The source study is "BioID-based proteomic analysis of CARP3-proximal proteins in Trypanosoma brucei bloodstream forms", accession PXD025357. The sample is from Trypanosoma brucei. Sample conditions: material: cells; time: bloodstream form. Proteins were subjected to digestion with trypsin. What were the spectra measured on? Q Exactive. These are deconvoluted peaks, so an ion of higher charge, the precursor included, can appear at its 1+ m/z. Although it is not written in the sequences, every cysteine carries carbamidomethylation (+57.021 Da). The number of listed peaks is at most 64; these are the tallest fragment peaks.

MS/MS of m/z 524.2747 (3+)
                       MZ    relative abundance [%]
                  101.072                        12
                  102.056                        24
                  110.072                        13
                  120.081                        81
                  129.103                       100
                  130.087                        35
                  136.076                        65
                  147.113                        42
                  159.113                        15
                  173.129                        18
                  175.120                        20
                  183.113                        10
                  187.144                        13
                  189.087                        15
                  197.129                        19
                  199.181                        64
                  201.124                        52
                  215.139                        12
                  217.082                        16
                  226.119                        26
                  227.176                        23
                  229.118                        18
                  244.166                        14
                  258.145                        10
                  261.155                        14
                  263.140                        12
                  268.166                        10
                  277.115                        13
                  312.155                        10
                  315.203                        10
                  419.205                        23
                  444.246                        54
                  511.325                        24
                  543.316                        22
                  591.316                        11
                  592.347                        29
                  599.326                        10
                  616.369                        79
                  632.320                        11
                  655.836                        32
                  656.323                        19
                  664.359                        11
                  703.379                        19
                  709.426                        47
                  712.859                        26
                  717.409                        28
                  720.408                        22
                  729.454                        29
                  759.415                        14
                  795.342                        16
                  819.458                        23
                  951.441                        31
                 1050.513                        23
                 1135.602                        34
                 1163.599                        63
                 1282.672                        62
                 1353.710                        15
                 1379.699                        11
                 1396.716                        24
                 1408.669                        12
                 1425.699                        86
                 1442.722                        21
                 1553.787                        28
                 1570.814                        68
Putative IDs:
  RFDFNDRVLFNK: 0.99
PTMs: none
Monoisotopic mass: 1569.8052 Da
Precursor mass error: -1.9 ppm
Explained intensity: 32%
From protein: Sodium stibogluconate resistance protein (Tb07.27E10.660, Q57ZF5)
Position in protein: 409-420
Taxon: Trypanosoma brucei
Order not fixed by the main ion series: R1-D3, F4-D6
Annotation: 120.081: imm. F; 129.103: y1-18; 130.087: y1-17; 147.113: y1; 261.155: y2; 419.205: b3; 655.836: b10(2+); 712.859: b11(2+); 795.342: b6; 951.441: b7; 1050.513: b8; 1135.602: a9; 1163.599: b9; 1570.814: precursor